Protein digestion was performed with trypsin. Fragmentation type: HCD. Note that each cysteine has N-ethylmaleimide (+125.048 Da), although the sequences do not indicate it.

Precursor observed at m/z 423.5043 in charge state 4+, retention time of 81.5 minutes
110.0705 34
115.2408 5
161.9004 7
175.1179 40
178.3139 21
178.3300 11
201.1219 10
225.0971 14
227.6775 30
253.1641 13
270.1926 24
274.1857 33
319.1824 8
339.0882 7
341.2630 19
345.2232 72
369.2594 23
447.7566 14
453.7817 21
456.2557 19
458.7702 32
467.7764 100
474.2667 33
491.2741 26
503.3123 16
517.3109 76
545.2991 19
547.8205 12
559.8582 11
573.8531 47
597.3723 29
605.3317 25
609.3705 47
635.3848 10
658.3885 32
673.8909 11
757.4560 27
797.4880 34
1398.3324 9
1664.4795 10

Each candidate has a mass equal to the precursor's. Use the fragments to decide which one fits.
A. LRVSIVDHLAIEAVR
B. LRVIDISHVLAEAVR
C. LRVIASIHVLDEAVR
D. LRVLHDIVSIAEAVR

Choice B (LRVIDISHVLAEAVR).

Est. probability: 99%
Ions assigned: y1+ +R = 175.12, y2+ +V = 274.19, y3+ +A = 345.22, y4+ +E = 474.27, y5+ +A = 545.30, y6+ +L = 658.39, y7+ +V = 757.46, y8++ +H = 447.76, y9++ +S = 491.27, y10++ +I = 547.82, y11++ +D = 605.33, b2+ +LR = 270.19, b3+ +V = 369.26, b5+ +ID = 597.37, b7+ +IS = 797.49, b8++ +H = 467.78, b9++ +V = 517.31, b10++ +L = 573.85, b11++ +A = 609.37, b12++ +E = 673.89, y4-H2O+ = 456.26, b2-NH3+ = 253.16, b8-H2O++ = 458.77, a3+ = 341.26, int(IS) = 201.12, int(SH) = 225.10, imm H = 110.07